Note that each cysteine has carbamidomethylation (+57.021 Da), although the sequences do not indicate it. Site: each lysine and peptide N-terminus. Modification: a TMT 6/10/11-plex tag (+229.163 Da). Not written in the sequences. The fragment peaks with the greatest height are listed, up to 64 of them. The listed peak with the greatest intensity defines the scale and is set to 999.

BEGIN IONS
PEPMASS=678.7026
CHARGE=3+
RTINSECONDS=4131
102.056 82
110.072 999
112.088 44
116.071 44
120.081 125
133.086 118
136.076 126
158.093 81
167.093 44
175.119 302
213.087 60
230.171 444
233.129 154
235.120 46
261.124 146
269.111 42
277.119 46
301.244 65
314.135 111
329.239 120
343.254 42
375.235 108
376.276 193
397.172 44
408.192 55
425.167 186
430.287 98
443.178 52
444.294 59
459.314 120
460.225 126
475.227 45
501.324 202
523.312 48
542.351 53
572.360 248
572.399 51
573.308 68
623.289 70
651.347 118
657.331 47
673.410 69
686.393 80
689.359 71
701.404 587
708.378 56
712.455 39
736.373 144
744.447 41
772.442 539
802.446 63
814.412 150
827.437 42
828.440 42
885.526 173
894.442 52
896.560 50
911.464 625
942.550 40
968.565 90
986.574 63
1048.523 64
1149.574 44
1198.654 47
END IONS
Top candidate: VTAAEALTHPYFESLR (99%)
Modifications: only the fixed ones
Molecular formula: C90[13C]4H145N22[15N]O27
Calculated mass: 2033.0785 Da
Matched intensity: 73%
Cleavages seen: 13 of 15
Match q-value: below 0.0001
Source protein: Mitogen-activated protein kinase 12 (Mapk12, O08911)
Protein positions: 300-315
Order not fixed by the main ion series: F12-E13, S14-L15
Fragment annotation: Imm-E = 102.06, Imm-H = 110.07, Imm-R-17 = 112.09, Imm-F = 120.08, Imm-Y = 136.08, y1-17 = 158.09, y1 = 175.12, intact tag = 230.17, internal PY-28 = 233.13, internal HP = 235.12, internal PY = 261.12, internal FE = 277.12, a1 = 301.24, b1 = 329.24, y3 = 375.24, internal PYF = 408.19, b2 = 430.29, b3 = 501.32, b4 = 572.36, y5 = 651.35, a5 = 673.41, b5 = 701.40, a6 = 744.45, b6 = 772.44, y6 = 814.41, b7 = 885.53, y7-17 = 894.44, y7 = 911.46, b8-18 = 968.57, b8 = 986.57, y8 = 1048.52, y9 = 1149.57
Likely also present: DDILPELGVR, 2+, precursor 678.39. Ions: y4 = 444.29, b2 = 460.23, b3 = 573.31, b4 = 686.39, y8 = 896.56

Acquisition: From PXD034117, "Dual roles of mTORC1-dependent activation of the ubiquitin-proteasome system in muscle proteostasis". The sample comes from Mus musculus. Conditions of this sample: material: skeletal muscle. The digestion used trypsin. MS used: Q Exactive HF.